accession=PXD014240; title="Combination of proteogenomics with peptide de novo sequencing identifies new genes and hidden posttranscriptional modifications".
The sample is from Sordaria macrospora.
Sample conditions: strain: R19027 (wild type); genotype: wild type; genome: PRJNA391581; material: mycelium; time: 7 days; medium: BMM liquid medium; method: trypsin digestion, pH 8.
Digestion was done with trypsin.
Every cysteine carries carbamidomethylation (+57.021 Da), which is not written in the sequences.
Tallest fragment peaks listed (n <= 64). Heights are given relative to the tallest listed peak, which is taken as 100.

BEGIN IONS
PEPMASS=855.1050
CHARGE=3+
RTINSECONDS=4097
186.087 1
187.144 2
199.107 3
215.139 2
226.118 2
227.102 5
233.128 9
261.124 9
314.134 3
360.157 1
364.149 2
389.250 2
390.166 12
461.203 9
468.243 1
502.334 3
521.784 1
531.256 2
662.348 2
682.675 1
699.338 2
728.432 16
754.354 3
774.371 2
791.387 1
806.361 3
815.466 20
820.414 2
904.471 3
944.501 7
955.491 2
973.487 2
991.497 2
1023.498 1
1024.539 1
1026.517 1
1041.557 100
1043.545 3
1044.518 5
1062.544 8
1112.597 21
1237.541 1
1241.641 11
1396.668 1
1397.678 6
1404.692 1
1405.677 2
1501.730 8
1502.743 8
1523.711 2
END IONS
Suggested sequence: EIKDFTGISAPYEAPESPEITIR
Assignment confidence: very high
Calculated monoisotopic mass: 2562.2853 Da; Intensity explained: 86%; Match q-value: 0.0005; Organism: Sordaria macrospora; Cleavage: one end was not made by the enzyme; Residues the ladder does not order: E1-G7, P18-E19, T21-R23
Interpreted peaks: 199.107 [int. PE-CO], 215.139 [a2+], 227.102 [int. PE], 233.128 [int. PY-CO], 261.124 [int. PY], 314.134 [int. PES], 364.149 [int. DFT], 389.250 [y3+], 390.166 [int. PYE], 461.203 [int. APYE], 468.243 [b4-H2O+], 502.334 [y4+], 728.432 [y6+], 774.371 [b7-NH3+], 791.387 [b7+], 815.466 [y7+], 904.471 [b8+], 944.501 [y8+], 973.487 [b9-H2O+], 991.497 [b9+], 1024.539 [y9-NH3+], 1041.557 [y9+], 1044.518 [b10-H2O+], 1062.544 [b10+], 1112.597 [y10+], 1241.641 [y11+], 1404.692 [y12+], 1501.730 [y13+], 1502.743 [y13+ M+1]